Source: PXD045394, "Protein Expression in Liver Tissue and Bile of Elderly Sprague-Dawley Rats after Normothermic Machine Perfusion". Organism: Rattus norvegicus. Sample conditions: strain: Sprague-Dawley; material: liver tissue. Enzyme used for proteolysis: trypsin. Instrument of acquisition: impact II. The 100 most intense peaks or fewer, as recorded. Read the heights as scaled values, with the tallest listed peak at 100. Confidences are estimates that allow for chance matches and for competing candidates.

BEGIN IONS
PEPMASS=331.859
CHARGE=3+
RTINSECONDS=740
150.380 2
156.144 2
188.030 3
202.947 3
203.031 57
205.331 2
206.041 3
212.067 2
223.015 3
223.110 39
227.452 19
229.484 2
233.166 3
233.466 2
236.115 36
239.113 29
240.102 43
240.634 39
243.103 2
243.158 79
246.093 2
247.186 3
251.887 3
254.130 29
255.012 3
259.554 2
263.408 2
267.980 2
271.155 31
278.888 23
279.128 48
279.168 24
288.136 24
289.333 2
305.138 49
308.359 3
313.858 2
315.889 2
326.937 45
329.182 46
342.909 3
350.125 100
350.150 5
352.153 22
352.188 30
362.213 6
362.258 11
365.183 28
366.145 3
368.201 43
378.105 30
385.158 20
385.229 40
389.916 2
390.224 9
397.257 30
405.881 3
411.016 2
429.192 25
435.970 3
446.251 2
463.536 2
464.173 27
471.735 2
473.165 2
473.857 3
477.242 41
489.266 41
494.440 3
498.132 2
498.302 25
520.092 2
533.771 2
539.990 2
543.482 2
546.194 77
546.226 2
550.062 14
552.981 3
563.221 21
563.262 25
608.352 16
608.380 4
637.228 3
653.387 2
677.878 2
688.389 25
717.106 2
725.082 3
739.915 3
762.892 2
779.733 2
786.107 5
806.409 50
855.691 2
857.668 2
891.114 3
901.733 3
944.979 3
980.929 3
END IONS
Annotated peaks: 243.158: a2, 368.201: b3, 271.155: b2, 397.257: y3, 254.130: b2-17, 498.302: y4, 608.352: y5-18, 362.213: y6^2
Potential peptides:
1. RNPQTHLK, favoured, 70%
Precursor neutral mass: 992.555 Da